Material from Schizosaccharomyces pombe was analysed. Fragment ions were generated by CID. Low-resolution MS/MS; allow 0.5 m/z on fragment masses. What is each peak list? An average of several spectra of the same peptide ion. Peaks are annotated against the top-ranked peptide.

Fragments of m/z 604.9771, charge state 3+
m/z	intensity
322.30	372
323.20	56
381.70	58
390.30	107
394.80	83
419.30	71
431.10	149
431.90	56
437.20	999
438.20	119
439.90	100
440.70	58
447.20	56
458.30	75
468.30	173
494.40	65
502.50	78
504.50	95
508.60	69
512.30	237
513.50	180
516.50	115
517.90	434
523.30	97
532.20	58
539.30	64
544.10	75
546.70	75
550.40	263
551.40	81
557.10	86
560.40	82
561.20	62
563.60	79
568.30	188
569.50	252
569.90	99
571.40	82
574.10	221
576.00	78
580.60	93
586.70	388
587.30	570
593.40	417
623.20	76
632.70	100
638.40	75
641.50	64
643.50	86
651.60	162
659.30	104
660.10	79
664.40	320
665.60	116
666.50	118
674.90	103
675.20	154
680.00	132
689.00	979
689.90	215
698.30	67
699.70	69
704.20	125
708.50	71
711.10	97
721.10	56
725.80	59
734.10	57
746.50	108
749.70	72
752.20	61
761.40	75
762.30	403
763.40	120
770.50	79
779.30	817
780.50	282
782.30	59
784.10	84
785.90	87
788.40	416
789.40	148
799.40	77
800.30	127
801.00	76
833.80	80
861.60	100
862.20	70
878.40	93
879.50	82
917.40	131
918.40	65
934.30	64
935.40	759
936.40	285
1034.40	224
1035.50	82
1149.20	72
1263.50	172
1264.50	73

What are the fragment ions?
322.30 y2, 390.30 y6++, 394.80 b7++, 437.20 y3, 438.20 y3 isotope, 439.90 y7++, 468.30 b8++, 512.30 b5, 517.90 b9++, 532.20 y4-H2O, 550.40 y4, 551.40 y4 isotope, 632.70 b11++, 651.60 y10++, 659.30 b6, 664.40 y5, 665.60 y5 isotope, 680.00 b12-H2O++, 689.00 b12++, 746.50 b13++, 761.40 y6-H2O, 762.30 y6-NH3, 763.40 y6-NH3 isotope, 779.30 y6, 788.40 b7, 789.40 b7 isotope, 878.40 y7, 935.40 b8, 936.40 b8 isotope, 1034.40 b9, 1035.50 b9 isotope, 1263.50 b11, 1264.50 b11 isotope

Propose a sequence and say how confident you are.
TPSLIFEFVDNIDFR, 0.99

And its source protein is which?
Casein kinase II subunit alpha (cka1, P40231), residues 112 to 126.